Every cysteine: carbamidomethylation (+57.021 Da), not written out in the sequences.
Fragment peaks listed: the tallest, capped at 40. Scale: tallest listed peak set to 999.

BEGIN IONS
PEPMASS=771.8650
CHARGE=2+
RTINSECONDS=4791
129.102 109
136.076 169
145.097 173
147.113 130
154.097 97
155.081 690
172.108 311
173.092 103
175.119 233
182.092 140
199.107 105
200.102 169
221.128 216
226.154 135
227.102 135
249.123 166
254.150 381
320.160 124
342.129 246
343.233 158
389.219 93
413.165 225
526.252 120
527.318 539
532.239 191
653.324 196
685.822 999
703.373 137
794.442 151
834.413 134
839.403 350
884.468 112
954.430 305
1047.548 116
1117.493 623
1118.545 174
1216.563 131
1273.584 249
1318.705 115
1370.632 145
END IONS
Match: TAPGVYDWSLYDR
Estimated probability: 99%
PTMs: none | Error: +0.3 ppm | Matched intensity: 56% | Organism: Marchantia polymorpha | Order taken from the database: T1-A2, S9-D12
Interpreted peaks:
175.119 y1
653.324 y5
839.403 y6
954.430 y7
1117.493 y8
1216.563 y9
1273.584 y10
1370.632 y11
685.822 y11 2+
173.092 b2
155.081 b2-H2O
145.097 a2
254.150 int PGV
320.160 int GVY
532.239 int PGVYD
136.076 immonium Y
Probable co-eluting peptide: QAPEDAILGVTVAYNKDPSPVK (3+), giving y1 147.113, b2 200.102, y3 343.233, y5 527.318, y9 1047.548, y12 1318.705

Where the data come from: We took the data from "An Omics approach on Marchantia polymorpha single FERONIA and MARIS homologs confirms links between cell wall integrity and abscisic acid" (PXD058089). Species sampled: Marchantia polymorpha. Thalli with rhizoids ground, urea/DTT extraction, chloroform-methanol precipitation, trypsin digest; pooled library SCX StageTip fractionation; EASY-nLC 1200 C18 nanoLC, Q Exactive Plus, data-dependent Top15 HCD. Sample details: run type: fraction series; material: thallus with rhizoids; pooled conditions: Tak-1, Tak-2, Mpfer-1, Mpmri-1; extract: strong cation exchange fractionation; fraction: SCX fraction 5. Proteolysis: trypsin. The measurements used Q Exactive Plus as the mass spectrometer and HCD for fragmentation.